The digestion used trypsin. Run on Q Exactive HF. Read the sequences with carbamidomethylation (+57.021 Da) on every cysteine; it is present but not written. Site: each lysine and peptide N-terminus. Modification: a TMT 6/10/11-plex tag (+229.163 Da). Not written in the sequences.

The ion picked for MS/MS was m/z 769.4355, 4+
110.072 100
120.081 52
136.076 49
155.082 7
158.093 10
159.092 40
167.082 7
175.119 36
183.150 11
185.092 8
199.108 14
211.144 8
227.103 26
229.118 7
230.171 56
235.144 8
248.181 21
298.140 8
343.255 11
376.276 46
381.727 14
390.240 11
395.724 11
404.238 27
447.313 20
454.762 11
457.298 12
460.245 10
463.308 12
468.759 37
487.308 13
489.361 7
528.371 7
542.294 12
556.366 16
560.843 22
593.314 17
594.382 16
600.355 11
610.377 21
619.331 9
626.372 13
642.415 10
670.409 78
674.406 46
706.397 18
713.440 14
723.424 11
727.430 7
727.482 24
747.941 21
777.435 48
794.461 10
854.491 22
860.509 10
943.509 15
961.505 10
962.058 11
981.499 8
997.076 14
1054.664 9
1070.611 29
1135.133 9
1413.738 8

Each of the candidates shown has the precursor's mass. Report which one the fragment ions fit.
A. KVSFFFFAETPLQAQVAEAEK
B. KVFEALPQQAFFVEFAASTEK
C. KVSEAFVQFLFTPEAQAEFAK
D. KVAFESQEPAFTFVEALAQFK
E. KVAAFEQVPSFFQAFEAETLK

C, sequence KVSEAFVQFLFTPEAQAEFAK.

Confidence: 99%
Ion assignments: 120.081 -> F immonium, 230.171 -> intact tag, 298.140 -> int. PEA, 376.276 -> y1, 447.313 -> y2, 487.308 -> b5^2, 560.843 -> b6^2, 594.382 -> y3, 610.377 -> b7^2, 674.406 -> b8^2, 706.397 -> y4-NH3, 723.424 -> y4, 747.941 -> b9^2, 777.435 -> y5-NH3, 794.461 -> y5